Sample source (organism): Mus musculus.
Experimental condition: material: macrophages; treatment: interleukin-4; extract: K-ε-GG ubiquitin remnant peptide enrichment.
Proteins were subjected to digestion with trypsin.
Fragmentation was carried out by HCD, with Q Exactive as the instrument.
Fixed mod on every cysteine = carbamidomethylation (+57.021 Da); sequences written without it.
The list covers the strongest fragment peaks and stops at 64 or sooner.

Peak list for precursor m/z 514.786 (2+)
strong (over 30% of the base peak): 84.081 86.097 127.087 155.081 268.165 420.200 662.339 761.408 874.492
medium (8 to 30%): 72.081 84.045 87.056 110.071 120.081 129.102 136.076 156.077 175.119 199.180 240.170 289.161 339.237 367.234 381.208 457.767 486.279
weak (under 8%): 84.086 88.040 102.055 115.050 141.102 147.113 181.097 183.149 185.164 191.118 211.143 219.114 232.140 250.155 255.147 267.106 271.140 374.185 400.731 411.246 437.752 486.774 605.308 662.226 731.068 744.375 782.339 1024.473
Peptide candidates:
1. GPLVK(+114.04)MGGR | very strong, 99%
Chemical formula: C43H77N15O12S | Calculated monoisotopic mass: 1027.5597 Da | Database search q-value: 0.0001 | Protein: Pleckstrin homology like domain, family B, member 3 (Phldb3, E9QAF4) | Measured neutral mass: 1027.557 Da
Explained peaks: {"175.119": "y1", "232.140": "y2", "289.161": "y3", "420.200": "y4", "662.339": "y5", "761.408": "y6", "381.208": "y6(2+)", "874.492": "y7", "437.752": "y7(2+)", "486.279": "y8(2+)", "155.081": "b2", "268.165": "b3", "367.234": "b4", "744.375": "y6-17", "250.155": "b3-18", "127.087": "a2", "240.170": "a3", "339.237": "a4", "87.056": "internal-GG-28", "115.050": "internal-GG", "183.149": "internal-PL-28", "211.143": "internal-PL", "374.185": "internal-K(+114.04)M", "72.081": "imm V", "86.097": "imm L/I"}